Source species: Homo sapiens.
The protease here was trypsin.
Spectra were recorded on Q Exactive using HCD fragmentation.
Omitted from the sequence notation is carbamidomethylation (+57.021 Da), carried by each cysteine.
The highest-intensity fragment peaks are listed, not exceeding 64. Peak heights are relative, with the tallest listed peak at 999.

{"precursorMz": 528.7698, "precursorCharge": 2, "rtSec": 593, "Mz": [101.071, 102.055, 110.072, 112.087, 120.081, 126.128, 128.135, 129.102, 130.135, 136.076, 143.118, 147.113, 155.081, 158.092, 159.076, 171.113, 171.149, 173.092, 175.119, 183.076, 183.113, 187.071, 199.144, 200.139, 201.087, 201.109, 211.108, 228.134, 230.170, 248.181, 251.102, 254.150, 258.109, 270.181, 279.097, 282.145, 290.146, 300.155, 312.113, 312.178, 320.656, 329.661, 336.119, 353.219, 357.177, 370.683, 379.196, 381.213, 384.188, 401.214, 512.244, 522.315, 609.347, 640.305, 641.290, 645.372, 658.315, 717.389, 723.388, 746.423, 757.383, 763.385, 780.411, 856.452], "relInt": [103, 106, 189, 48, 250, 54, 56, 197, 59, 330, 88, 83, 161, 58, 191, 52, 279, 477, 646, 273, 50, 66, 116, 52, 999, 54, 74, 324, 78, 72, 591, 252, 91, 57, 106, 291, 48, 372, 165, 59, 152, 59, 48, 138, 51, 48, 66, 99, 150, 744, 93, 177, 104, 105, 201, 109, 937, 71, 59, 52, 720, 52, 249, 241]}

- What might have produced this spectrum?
  - EAVVQEPER | 0.99

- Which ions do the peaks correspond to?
  101.071 -> immonium Q, 102.055 -> a1, 112.087 -> immonium R-NH3, 143.118 -> internal AV-CO, 158.092 -> y1-NH3, 171.113 -> internal AV, 171.149 -> internal VV-CO, 173.092 -> a2, 175.119 -> y1, 183.076 -> b2-H2O, 199.144 -> internal VV, 200.139 -> internal VQ-CO, 201.087 -> b2, 228.134 -> internal VQ, 258.109 -> internal QE, 270.181 -> internal AVV, 282.145 -> b3-H2O, 300.155 -> b3, 320.656 -> y5-H2O^2, 329.661 -> y5^2, 357.177 -> internal VQE, 370.683 -> y6-NH3^2, 379.196 -> y6^2, 381.213 -> b4-H2O, 384.188 -> y3-NH3, 401.214 -> y3, 512.244 -> y4-H2O, 640.305 -> y5-H2O, 641.290 -> y5-NH3, 658.315 -> y5, 757.383 -> y6, 856.452 -> y7

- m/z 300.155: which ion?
  m/z 300.155 is labelled b3, which refers to the first 3 residues (EAV), charge 1+.

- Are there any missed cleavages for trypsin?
  Zero.

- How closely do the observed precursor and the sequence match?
  Compared with the calculated m/z (528.7696), the error amounts to +0.3 ppm.

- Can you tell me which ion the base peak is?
  The m/z 201.087 peak is b2, meaning the first 2 residues (EA), charge 1+.